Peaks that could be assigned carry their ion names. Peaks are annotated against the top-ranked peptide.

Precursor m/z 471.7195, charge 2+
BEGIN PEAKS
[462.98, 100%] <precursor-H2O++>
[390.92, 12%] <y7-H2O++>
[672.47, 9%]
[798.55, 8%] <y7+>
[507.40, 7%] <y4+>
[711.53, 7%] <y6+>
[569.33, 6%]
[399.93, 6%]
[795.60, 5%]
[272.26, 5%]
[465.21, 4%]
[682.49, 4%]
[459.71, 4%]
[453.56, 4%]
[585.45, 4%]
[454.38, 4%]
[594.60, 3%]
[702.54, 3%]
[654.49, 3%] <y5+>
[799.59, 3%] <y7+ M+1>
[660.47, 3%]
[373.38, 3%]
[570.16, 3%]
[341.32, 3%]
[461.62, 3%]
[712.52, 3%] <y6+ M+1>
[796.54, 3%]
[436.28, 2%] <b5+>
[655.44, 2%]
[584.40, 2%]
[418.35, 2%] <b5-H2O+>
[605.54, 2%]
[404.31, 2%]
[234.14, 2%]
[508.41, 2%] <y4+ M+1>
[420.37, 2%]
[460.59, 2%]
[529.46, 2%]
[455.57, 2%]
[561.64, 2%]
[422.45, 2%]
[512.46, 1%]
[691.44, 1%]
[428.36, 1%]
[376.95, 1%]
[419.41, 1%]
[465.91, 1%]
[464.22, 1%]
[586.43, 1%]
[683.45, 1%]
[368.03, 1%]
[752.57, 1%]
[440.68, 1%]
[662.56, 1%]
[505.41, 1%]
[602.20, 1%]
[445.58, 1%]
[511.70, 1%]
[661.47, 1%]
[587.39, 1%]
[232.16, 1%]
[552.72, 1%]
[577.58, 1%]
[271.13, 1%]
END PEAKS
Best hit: SGSGFSWSK
Probability correct: 0.99
Formula: C42H59N11O14; Precursor error: +0.2 ppm; Intensity explained: 54%; Cleavages seen: 4 of 8; From protein: Alpha-1,4 glucan phosphorylase (PHS1, D8SZZ5); Location: 307-315; Observed mass: 941.424 Da

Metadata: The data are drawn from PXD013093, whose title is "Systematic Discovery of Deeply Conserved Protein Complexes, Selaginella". Sample species: Selaginella moellendorffii. Conditions of this sample: run type: fraction series; material: green tissue; extract: native protein extract, size exclusion chromatography; fraction: SEC fraction 23. The proteins underwent trypsin digestion. Measured on Orbitrap Fusion Lumos. Fragment masses are of low resolution, good to about 0.5 m/z.